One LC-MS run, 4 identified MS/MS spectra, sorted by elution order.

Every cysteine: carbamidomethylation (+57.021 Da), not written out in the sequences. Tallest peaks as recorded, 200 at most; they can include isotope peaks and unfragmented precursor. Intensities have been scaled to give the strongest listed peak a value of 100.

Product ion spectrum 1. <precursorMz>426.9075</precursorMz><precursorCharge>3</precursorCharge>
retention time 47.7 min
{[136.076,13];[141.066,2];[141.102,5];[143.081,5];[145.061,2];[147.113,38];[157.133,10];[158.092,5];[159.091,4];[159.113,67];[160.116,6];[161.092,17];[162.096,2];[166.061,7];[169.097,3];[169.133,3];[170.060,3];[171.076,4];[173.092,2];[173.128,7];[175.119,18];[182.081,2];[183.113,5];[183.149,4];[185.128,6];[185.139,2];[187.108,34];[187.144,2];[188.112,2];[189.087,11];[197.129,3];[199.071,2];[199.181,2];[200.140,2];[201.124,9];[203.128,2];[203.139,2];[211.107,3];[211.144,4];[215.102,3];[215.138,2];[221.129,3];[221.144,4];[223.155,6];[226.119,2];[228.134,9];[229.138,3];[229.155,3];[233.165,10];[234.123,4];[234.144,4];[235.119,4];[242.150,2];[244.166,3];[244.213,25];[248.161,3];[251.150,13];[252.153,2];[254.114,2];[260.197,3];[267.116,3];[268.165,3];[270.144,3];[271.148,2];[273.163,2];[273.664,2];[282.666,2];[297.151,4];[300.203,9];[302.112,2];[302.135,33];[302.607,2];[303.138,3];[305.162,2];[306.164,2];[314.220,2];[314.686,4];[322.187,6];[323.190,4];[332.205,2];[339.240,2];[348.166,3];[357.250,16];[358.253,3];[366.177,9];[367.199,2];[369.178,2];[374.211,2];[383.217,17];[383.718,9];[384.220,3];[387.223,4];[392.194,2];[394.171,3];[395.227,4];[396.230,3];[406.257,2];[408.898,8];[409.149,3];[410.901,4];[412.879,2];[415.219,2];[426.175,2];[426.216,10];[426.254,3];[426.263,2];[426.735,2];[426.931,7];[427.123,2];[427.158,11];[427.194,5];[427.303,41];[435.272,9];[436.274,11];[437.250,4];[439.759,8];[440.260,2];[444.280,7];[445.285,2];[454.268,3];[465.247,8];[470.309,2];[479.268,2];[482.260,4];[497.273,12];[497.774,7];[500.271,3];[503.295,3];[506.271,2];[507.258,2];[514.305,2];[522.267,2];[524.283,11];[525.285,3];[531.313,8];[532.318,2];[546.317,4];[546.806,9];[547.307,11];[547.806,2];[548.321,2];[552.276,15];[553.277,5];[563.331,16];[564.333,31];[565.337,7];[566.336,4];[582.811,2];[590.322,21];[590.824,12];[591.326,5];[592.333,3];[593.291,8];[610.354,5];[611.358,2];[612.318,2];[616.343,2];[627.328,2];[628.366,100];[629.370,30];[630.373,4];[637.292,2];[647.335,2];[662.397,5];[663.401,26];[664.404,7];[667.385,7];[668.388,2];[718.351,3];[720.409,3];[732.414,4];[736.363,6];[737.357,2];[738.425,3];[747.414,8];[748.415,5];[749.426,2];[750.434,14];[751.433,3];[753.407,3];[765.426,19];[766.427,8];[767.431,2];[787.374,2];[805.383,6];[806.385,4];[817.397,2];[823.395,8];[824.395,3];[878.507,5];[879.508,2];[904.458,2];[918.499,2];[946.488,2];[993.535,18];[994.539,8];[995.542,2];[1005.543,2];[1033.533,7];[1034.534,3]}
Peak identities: y1 +K (147.11), y2 +L (260.20), y3 +P (357.25), y4 +S (444.28), y5 +S (531.31), y6 +P (628.37), y6++ (314.69), y7 +H (765.43), y7++ (383.22), y8 +I (878.51), y8++ (439.76), y9 +D (993.54), y9++ (497.27), y10++ +V (546.81), y11++ +S (590.32), b2 +VS (187.11), y3-H2O (339.24), y6-H2O (610.35), y7-H2O (747.41), y7-H2O++ (374.21), b2-H2O (169.10), b3-H2O (268.17), b9-H2O (904.46), a2 (159.11), internal-PL-CO (183.15), internal-PL (211.14), internal-VD (215.10), internal-IH-CO (223.16), internal-HP (235.12), internal-IH (251.15), internal-SVD (302.14), internal-DIH (366.18), internal-PSSP (369.18), internal-SVDI (415.22), internal-VDIH (465.25), internal-PSSPL (482.26), a2 isotope (160.12), b2 isotope (188.11), internal-IH isotope (252.15), internal-SVD isotope (303.14), y3 isotope (358.25), y7++ isotope (383.72), y7++ 2nd isotope (384.22), y8++ isotope (440.26), y4 isotope (445.29), y9++ isotope (497.77), y5 isotope (532.32), y10++ isotope (547.31), y10++ 2nd isotope (547.81), y11++ isotope (590.82), y11++ 2nd isotope (591.33), y6-H2O isotope (611.36), y6 isotope (629.37), y6 2nd isotope (630.37), y7-H2O isotope (748.42), y7 isotope (766.43), y7 2nd isotope (767.43), y8 isotope (879.51), y9 isotope (994.54), y9 2nd isotope (995.54)
Suggested sequence: VSVDIHPSSPLK
Posterior probability: 99%
Precursor error: +2.1 ppm
Intensity explained: 47%
Cleavages seen: 11 of 11
Probable co-eluting peptide: TSVQIFR, charge 2, m/z 425.74; its peaks: y1 (175.12), b2 (189.09), y2 (322.19), y3 (435.27), y4 (563.33), y5 (662.40), y6 (749.43)

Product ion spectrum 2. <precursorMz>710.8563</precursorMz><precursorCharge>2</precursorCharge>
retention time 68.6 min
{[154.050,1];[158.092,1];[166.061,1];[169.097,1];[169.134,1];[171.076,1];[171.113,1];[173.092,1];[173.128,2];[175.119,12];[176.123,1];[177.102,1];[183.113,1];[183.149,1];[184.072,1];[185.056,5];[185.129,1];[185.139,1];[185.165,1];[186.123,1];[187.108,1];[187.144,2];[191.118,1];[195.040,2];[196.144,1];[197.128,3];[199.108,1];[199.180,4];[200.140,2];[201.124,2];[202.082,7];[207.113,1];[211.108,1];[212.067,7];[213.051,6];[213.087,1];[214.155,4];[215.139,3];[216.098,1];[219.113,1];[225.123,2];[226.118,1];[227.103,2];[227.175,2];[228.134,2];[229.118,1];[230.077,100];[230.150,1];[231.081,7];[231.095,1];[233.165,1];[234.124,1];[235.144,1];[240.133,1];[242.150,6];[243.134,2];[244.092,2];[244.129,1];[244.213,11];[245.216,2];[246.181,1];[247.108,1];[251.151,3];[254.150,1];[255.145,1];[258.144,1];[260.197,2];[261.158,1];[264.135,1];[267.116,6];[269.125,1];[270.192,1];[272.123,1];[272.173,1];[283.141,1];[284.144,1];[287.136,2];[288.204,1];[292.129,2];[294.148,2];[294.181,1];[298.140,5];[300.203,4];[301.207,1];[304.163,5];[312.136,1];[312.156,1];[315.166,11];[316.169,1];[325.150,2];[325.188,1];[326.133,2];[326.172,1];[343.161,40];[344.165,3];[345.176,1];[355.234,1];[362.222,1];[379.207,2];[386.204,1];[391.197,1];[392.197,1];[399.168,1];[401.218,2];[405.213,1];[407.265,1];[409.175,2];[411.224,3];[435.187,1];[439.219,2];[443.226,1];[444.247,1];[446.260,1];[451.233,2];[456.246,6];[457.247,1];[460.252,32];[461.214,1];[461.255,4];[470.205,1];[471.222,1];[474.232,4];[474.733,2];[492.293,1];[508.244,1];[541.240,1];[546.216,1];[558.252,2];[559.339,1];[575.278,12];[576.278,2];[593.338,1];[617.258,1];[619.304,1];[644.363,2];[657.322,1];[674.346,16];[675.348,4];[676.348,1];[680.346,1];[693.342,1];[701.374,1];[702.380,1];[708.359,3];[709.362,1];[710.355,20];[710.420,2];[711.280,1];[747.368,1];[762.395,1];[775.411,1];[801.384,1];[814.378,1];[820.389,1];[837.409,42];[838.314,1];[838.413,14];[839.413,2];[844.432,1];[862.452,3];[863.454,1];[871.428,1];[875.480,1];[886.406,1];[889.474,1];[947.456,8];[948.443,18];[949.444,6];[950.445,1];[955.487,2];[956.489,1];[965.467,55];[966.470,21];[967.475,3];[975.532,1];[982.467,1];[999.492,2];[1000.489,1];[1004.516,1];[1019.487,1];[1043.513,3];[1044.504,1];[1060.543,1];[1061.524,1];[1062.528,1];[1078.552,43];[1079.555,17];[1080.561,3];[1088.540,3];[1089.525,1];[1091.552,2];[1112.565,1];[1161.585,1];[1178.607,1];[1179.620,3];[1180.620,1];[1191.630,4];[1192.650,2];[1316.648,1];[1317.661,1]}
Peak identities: y1 +R (175.12), y2 +E (304.16), y4 +GV (460.25), y5 +D (575.28), y6 +V (674.35), y7 +Y (837.41), y8 +Q (965.47), y9 +I (1078.55), y10 +I (1191.63), b2 +DN (230.08), b3 +I (343.16), b4 +I (456.25), b6 +QY (747.37), y1-NH3 (158.09), y2-NH3 (287.14), y3-NH3 (386.20), y4-NH3 (443.23), y5-NH3 (558.25), y6-NH3 (657.32), y7-NH3 (820.39), y8-H2O (947.46), y8-NH3 (948.44), y8-H2O++ (474.23), y9-H2O (1060.54), y9-NH3 (1061.52), b2-H2O (212.07), b2-NH3 (213.05), b3-H2O (325.15), b3-NH3 (326.13), b4-NH3 (439.22), a2 (202.08), a3 (315.17), internal-II-CO (199.18), internal-NI-CO (200.14), internal-VE-CO (201.12), internal-VE-H2O (211.11), internal-II (227.18), internal-NI (228.13), internal-VE (229.12), internal-QY-CO (264.14), internal-VDG (272.12), internal-QY (292.13), internal-IIQ (355.23), internal-QYV (391.20), internal-IQY (405.21), internal-YVDG (435.19), y1 isotope (176.12), b2 isotope (231.08), a3 isotope (316.17), b3 isotope (344.17), b4 isotope (457.25), y4 isotope (461.26), y8-H2O++ isotope (474.73), y5 isotope (576.28), y6 isotope (675.35), y6 2nd isotope (676.35), y7 isotope (838.41), y7 2nd isotope (839.41), y8-NH3 isotope (949.44), y8-NH3 2nd isotope (950.45), y8 isotope (966.47), y8 2nd isotope (967.48), y9-NH3 isotope (1062.53), y9 isotope (1079.56), y9 2nd isotope (1080.56)
Suggested sequence: DNIIQYVDGVER
Posterior probability: 99%
Precursor error: -1.0 ppm
Intensity explained: 73%
Cleavages seen: 9 of 11
Probable co-eluting peptide: QIGFISSEIAEVK, charge 2, m/z 710.89; its peaks: b2 (242.15), y2 (246.18), y4 (446.26), y8 (862.45), y9 (975.53), y11 (1179.62)

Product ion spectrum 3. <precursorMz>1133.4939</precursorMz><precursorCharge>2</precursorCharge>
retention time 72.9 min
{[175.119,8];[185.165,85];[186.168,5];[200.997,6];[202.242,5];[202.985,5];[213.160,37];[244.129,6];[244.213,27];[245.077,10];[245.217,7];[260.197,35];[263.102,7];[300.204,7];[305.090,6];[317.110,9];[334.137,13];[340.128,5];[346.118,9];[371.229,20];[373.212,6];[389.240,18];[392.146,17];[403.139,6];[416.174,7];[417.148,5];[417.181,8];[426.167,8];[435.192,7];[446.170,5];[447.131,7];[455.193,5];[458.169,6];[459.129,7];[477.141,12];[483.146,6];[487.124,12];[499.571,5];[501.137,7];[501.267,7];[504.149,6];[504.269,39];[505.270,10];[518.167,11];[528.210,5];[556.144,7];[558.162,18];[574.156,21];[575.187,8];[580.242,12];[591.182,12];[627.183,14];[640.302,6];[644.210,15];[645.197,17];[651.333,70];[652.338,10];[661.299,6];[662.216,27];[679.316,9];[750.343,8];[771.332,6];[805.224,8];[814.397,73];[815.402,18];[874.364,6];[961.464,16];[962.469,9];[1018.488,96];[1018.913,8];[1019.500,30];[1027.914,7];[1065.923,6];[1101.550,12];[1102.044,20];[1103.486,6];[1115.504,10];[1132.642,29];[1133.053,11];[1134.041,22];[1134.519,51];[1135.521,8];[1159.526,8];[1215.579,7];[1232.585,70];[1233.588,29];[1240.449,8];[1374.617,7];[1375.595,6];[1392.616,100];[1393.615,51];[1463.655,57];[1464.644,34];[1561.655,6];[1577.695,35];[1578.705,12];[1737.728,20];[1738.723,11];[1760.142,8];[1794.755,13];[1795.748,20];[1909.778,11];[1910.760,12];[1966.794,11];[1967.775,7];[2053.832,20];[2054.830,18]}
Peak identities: y2 +IK (260.20), y3 +E (389.24), y4 +D (504.27), y5 +F (651.33), y6 +Y (814.40), y7 +F (961.46), y8 +G (1018.49), y10 +VD (1232.59), y11 +C (1392.62), y12 +A (1463.66), y13 +N (1577.70), y14 +C (1737.73), y15 +G (1794.76), b2 +VI (213.16), y3-H2O (371.23), y9-H2O (1115.50), y11-H2O (1374.62), y11-NH3 (1375.60), a2 (185.17), internal-DE (245.08), internal-FD (263.10), internal-CNA (346.12), internal-FDE (392.15), internal-GCNA (403.14), internal-YFD (426.17), internal-ACVD (446.17), a2 isotope (186.17), y4 isotope (505.27), y5 isotope (652.34), y6 isotope (815.40), y7 isotope (962.47), y8 isotope (1019.50), y10 isotope (1233.59), y11 isotope (1393.62), y13 isotope (1578.71), y14 isotope (1738.72), y15 isotope (1795.75)
Suggested sequence: VISGNGCNACVDGFYFDEIK as its M+1 isotope
Posterior probability: 90%
Intensity explained: 58%
Cleavages seen: 14 of 19

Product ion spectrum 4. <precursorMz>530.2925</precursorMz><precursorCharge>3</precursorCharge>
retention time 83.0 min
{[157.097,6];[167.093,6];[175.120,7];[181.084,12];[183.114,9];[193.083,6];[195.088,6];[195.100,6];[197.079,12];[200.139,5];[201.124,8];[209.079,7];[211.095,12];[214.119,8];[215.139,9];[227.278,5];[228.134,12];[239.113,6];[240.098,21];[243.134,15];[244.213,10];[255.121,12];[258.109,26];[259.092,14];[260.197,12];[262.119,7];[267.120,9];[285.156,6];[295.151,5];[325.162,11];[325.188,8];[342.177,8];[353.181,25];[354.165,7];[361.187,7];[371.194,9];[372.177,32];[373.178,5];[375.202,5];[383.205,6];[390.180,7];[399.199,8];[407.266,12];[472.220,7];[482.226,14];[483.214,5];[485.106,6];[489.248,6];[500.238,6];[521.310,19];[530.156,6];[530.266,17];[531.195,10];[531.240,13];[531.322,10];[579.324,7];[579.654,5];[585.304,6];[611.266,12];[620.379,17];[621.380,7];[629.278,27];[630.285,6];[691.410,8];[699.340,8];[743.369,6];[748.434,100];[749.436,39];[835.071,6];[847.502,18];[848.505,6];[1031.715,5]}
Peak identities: y2 +LK (260.20), y3 +F (407.27), y4 +N (521.31), y5 +V (620.38), y6 +A (691.41), y7 +G (748.43), y8 +V (847.50), b2 +EQ (258.11), b3 +L (371.19), b4 +E (500.24), b5 +E (629.28), b2-H2O (240.10), b3-H2O (353.18), b3-NH3 (354.17), b4-H2O (482.23), b4-NH3 (483.21), b5-H2O (611.27), internal-VG (157.10), internal-VN (214.12), internal-LE-CO (215.14), internal-VGA (228.13), internal-LE (243.13), internal-EE (259.09), internal-NF (262.12), internal-AVN (285.16), internal-GAVN (342.18), internal-VNF (361.19), internal-LEE (372.18), internal-NFL (375.20), internal-LEE isotope (373.18), y5 isotope (621.38), b5 isotope (630.29), y7 isotope (749.44), y8 isotope (848.51)
Suggested sequence: EQLEEIVGAVNFLK
Posterior probability: 99%
Precursor error: +3.0 ppm
Intensity explained: 64%
Cleavages seen: 11 of 13

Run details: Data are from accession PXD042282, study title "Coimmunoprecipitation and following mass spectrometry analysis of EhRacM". Biological source: Entamoeba histolytica HM-1:IMSS. Experimental condition: strain: HM-1:IMSS; material: trophozoites; genotype: HA-EhRacM overexpression; treatment: DSP crosslinking; medium: BIS medium; extract: anti-HA co-immunoprecipitation eluate. The protein sample was treated with trypsin for digestion. MS/MS acquired on Orbitrap Fusion Lumos.